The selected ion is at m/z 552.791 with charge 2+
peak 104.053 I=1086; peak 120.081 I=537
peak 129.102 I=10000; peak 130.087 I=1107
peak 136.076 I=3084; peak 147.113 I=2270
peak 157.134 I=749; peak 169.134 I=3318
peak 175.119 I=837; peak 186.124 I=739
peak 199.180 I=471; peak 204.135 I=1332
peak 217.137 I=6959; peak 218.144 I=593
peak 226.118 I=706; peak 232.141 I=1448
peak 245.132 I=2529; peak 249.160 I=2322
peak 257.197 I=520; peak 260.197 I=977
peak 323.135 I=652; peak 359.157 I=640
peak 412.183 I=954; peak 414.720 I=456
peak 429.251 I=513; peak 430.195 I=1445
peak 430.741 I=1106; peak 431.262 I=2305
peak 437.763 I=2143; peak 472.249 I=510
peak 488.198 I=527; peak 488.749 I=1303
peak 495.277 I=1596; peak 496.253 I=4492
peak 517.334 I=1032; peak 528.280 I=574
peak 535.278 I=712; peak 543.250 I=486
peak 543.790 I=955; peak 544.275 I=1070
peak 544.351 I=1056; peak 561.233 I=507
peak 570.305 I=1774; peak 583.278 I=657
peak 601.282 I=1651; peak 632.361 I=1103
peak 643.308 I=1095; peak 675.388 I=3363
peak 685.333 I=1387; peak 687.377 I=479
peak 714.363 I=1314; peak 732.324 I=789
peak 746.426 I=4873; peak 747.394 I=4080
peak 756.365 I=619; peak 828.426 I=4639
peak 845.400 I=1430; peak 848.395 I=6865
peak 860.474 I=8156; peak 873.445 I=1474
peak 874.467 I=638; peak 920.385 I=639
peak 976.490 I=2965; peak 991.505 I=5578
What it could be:
1. DDKAMIGGLGK (0.99)
Calculated mass: 1103.5645 Da | Bonds covered: 8 of 10 | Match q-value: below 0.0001 | Organism: Cellulophaga lytica | Order not fixed by the main ion series: G7-L9
Ion assignments: y1-H2O at 129.10, y8 at 746.43, y7 at 675.39, y5 at 431.26, y1 at 147.11, y9 2+ at 437.76, y10 2+ at 495.28, b4 at 430.20, y2 at 204.14, y1-NH3 at 130.09, immonium M at 104.05, p-NH3 2+ at 544.28, y6 at 544.35, p-H2O 2+ at 543.79, b4-H2O at 412.18, y2-H2O at 186.12, b3 at 359.16, y9-NH3 2+ at 429.25, b5 at 561.23

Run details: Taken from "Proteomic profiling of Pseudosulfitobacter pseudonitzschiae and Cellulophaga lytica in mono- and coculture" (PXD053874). Organisms in this study: Cellulophaga lytica and Pseudosulfitobacter pseudonitzschiae. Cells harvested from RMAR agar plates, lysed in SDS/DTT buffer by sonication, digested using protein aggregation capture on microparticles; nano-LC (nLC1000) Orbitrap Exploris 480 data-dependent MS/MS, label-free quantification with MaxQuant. The sample: material: cells from agar colonies; medium: RMAR agar (1.2% agar). The digest was prepared with trypsin. Fragmentation was carried out by HCD, with Orbitrap Exploris 480 as the instrument.